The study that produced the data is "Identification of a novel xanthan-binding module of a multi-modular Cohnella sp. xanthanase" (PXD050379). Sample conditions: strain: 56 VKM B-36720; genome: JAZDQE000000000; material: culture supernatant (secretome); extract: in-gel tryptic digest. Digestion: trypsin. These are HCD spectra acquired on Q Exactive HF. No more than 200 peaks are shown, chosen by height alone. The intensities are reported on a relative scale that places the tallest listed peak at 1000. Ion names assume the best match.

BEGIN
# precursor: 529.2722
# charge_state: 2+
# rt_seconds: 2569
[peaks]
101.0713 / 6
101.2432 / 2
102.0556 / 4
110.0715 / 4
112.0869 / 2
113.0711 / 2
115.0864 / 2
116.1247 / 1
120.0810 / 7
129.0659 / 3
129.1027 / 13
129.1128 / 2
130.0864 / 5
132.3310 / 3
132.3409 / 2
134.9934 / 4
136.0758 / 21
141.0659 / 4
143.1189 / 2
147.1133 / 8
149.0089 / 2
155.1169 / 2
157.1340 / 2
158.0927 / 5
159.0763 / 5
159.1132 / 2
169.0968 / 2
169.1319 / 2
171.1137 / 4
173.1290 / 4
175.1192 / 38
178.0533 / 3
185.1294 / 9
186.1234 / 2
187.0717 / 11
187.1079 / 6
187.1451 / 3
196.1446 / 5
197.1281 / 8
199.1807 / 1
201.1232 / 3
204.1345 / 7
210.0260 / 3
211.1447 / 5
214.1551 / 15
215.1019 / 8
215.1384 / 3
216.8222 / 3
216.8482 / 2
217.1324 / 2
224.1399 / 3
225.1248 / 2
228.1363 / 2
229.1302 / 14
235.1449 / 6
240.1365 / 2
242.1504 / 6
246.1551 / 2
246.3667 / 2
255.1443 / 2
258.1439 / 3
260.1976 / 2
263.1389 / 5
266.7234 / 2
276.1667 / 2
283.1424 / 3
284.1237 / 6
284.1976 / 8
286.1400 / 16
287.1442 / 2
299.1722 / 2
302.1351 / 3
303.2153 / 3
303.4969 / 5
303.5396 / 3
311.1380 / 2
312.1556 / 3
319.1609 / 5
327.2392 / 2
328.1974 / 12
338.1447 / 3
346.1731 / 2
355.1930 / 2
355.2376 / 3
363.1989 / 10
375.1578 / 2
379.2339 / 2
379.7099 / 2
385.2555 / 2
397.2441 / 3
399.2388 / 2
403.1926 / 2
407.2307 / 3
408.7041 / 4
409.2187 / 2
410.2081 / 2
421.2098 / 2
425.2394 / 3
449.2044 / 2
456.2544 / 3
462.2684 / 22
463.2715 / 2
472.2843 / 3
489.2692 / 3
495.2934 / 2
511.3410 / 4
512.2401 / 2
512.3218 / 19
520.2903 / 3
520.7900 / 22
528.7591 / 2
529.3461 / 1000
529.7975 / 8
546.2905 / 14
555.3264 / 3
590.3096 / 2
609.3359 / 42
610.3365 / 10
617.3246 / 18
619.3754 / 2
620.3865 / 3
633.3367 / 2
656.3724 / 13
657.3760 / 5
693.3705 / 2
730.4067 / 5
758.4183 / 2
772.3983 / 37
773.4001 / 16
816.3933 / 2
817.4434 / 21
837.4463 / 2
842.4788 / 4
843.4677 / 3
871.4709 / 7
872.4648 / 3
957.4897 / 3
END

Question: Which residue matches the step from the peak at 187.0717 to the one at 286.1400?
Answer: gap=99.0683; residue=valine (V); residue mass=99.0684

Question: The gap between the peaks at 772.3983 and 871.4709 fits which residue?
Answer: The two peaks differ by 99.0726; this matches valine (V), residue mass 99.0684.

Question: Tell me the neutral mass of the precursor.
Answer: Using (m/z − 1.00728) × 2, the mass is 1056.530 Da.

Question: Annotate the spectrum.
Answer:
175.1192  y1 +R
276.1667  y2 +T
363.1989  y3 +S
462.2684  y4 +V
609.3359  y5 +F
772.3983  y6 +Y
871.4709  y7 +V
187.0717  b2 +AD
286.1400  b3 +V
449.2044  b4 +Y
158.0927  y1-NH3
346.1731  y3-NH3
159.0763  a2
258.1439  a3
421.2098  a4
410.2081  internal-VYF
112.0869  imm R-NH3
120.0810  imm F
129.1128  imm R
136.0758  imm Y
287.1442  b3 13C
463.2715  y4 13C
610.3365  y5 13C
773.4001  y6 13C

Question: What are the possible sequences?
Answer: ADVYFVSTR (confidence 99%)

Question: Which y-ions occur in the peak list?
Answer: y1, y2, y3, y4, y5, y6 and y7.

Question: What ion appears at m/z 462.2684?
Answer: The ion observed at m/z 462.2684 is y4. It represents the last 4 residues (VSTR), charge 1+.

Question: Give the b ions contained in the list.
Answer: b2, b3 and b4.